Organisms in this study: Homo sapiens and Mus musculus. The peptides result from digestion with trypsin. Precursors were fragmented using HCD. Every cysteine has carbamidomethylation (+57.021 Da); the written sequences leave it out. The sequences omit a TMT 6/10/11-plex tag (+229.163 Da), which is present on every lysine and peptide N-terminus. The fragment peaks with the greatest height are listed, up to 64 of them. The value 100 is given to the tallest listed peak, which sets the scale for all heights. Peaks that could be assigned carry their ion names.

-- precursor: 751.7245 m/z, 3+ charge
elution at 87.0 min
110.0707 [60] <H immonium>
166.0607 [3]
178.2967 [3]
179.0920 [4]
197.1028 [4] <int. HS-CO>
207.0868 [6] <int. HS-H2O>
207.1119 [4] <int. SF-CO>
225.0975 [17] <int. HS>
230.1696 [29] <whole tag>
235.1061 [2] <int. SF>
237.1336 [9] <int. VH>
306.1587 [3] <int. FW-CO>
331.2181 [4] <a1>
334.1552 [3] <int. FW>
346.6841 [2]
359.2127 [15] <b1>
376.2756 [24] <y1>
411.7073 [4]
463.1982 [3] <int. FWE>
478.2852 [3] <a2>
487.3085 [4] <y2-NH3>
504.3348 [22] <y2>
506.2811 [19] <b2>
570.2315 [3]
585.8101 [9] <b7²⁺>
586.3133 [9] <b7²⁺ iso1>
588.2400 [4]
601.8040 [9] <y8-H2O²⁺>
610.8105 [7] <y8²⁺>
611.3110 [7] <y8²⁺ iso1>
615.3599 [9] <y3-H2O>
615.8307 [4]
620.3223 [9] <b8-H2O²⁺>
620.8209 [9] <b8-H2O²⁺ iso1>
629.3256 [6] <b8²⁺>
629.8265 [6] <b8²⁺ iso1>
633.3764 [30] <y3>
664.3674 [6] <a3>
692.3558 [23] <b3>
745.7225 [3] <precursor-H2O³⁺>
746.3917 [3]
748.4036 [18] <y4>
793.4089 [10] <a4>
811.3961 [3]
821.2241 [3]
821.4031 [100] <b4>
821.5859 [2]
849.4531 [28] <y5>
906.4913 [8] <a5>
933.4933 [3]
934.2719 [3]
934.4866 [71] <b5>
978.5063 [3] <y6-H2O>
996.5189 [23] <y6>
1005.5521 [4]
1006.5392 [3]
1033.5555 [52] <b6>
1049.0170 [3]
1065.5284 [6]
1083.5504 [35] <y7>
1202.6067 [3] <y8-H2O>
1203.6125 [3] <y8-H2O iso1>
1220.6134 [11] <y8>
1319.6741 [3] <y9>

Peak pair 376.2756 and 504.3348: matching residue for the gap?
The separation is 128.0592, consistent with glutamine (Q) at residue mass 128.0586.

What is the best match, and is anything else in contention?
- EFWEIVHSFTDEQK (0.99)

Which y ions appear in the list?
y1, y2, y3, y4, y5, y6, y7, y8 and y9.